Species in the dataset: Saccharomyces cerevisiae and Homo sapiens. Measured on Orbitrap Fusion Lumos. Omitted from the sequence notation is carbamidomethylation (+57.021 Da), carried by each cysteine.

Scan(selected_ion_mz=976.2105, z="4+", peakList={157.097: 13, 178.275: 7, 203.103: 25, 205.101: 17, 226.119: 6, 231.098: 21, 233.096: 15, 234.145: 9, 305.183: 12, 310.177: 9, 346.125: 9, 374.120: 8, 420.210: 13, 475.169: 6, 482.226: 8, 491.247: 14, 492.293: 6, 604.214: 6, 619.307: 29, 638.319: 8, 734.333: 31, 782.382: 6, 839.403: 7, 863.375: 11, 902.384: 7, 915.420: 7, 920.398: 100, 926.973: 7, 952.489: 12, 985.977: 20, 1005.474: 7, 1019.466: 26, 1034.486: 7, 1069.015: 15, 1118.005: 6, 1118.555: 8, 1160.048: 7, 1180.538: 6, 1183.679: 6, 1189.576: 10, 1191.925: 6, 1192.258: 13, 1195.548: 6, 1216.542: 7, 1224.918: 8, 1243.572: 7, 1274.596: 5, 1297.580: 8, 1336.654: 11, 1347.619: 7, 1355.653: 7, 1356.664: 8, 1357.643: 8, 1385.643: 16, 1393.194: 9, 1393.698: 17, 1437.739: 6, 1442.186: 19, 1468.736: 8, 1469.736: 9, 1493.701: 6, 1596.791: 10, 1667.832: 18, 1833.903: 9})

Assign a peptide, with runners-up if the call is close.
1. TEDEEFLIQHLLQAPS(ph)PPRTSGADGLVGEDGAADASK	very strong

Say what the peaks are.
int. VG (157.10), a2 (203.10), b2 (231.10), y2 (234.15), y3 (305.18), b3 (346.13), int. EDE (374.12), y4 (420.21), b4 (475.17), y5 (491.25), int. LIQH (492.29), b5 (604.21), y7 (619.31), y8 (734.33), y9 (863.38), y10-18 (902.38), y10 (920.40), y21(2+) (985.98), y11 (1019.47), y23-98(2+) (1069.02), y23(2+) (1118.01), y13 (1189.58), b25-98(2+) (1336.65), b11 (1355.65), b11+i (1356.66), b25(2+) (1385.64), b26-98(2+) (1393.19), b26-98(2+)+i (1393.70), b26(2+) (1442.19), b12 (1468.74), b12+i (1469.74), b13 (1596.79), b14 (1667.83), b16-98 (1833.90)